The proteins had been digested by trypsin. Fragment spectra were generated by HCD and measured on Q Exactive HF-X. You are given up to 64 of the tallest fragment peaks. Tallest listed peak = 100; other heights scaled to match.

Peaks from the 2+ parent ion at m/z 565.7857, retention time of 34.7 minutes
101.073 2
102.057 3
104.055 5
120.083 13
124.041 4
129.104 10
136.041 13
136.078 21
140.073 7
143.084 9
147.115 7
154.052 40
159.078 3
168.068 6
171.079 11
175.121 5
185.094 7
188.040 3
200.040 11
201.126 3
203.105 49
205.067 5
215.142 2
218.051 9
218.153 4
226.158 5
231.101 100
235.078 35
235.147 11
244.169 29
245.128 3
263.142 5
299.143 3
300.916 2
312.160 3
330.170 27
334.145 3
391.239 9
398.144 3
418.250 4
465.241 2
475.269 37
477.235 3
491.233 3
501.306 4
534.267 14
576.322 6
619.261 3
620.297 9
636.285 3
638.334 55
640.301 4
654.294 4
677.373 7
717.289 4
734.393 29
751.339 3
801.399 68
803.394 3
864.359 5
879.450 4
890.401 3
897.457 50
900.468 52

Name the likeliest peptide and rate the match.
TEVYYGGVSR (confidence 0.99)

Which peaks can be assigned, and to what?
175.121 = y1+, 418.250 = y4+, 475.269 = y5+, 638.334 = y6+, 801.399 = y7+, 900.468 = y8+, 231.101 = b2+, 330.170 = b3+, 245.128 = y2-NH3+, 312.160 = b3-H2O+, 203.105 = a2+, 235.147 = internal-VY-CO, 263.142 = internal-VY, 102.057 = immonium E, 136.078 = immonium Y
Probably co-isolated: SM(ox)YGTGQFPK (2+, m/z 566.27): 147.115 = y1+, 235.078 = b2+, 244.169 = y2+, 391.239 = y3+, 398.144 = b3+, 576.322 = y5+, 677.373 = y6+, 734.393 = y7+, 897.457 = y8+